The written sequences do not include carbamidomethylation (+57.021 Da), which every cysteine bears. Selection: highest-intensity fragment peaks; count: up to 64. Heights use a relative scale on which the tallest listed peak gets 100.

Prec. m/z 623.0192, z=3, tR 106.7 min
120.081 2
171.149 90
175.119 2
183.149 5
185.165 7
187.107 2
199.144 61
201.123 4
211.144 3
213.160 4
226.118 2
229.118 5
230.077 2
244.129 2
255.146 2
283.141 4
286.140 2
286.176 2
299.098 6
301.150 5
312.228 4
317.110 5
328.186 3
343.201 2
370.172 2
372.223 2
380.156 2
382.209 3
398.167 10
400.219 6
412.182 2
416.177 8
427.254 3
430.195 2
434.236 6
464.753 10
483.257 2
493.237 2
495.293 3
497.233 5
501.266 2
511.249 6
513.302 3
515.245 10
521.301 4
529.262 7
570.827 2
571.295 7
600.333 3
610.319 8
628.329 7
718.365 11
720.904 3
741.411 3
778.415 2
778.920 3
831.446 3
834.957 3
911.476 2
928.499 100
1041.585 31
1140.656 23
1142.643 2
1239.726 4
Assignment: VVLDGGSVVLPIFHSTAR - 99%
Modified residues: none | Calculated mass: 1866.0363 Da | Precursor error: -0.3 ppm | Explained intensity: 83% | Backbone bonds with an ion: 12 of 17 | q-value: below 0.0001
Peaks accounted for: 120.081 imm(F); 171.149 a2; 175.119 y1; 183.149 internal LP-CO; 185.165 internal VL-CO; 187.107 internal SV; 199.144 b2; 201.123 internal LD-CO; 211.144 internal LP; 213.160 internal VL; 226.118 internal GSV-H2O; 229.118 internal LD; 230.077 internal DGG; 244.129 internal GSV; 286.140 internal LDG; 286.176 internal SVV; 301.150 internal GGSV; 312.228 b3; 317.110 internal DGGS; 328.186 internal VLD; 427.254 b4; 434.236 y4; 464.753 y8²⁺; 521.301 y9²⁺; 570.827 y10²⁺; 571.295 y5; 600.333 a7; 610.319 b7-H2O; 628.329 b7; 718.365 y6; 720.904 y14²⁺; 778.415 y15²⁺; 778.920 y15²⁺ iso1; 831.446 y7; 834.957 y16²⁺; 911.476 y8-NH3; 928.499 y8; 1041.585 y9; 1140.656 y10; 1239.726 y11

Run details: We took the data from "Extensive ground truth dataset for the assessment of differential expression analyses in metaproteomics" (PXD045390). The peptides come from proteins digested with trypsin. The mass spectrometer used was Orbitrap Exploris 480, with HCD as the fragmentation method.